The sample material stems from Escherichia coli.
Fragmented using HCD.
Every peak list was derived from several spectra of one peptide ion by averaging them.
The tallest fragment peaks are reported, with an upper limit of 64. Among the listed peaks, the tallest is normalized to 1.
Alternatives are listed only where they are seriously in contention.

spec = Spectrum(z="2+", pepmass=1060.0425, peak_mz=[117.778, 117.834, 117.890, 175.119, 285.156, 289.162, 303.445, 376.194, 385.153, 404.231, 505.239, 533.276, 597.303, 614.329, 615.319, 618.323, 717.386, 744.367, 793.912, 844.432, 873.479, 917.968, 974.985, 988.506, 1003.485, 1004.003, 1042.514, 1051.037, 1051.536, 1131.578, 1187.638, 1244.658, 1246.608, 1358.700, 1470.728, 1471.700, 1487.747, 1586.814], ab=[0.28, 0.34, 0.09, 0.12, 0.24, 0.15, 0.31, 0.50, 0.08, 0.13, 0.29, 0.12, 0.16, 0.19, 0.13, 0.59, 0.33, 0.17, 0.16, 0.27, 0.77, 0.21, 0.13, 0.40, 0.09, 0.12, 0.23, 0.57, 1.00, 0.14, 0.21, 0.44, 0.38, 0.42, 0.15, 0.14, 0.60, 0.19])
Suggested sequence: LGNFTVENGKADGVVLESGGR
P(correct): 99%
Explained intensity: 82%
What each peak is: 175.119 [y1]; 285.156 [b3]; 289.162 [y3]; 376.194 [y4]; 505.239 [y5]; 533.276 [b5]; 614.329 [b6-H2O]; 615.319 [b6-NH3]; 618.323 [y6]; 717.386 [y7]; 744.367 [y15²⁺]; 793.912 [y16²⁺]; 844.432 [y17²⁺]; 873.479 [y9]; 917.968 [y18²⁺]; 974.985 [y19²⁺]; 988.506 [y10]; 1051.037 [precursor-H2O²⁺]; 1051.536 [precursor-NH3²⁺]; 1131.578 [b11]; 1187.638 [y12]; 1244.658 [y13]; 1246.608 [b12]; 1358.700 [y14]; 1470.728 [y15-NH3]; 1487.747 [y15]; 1586.814 [y16]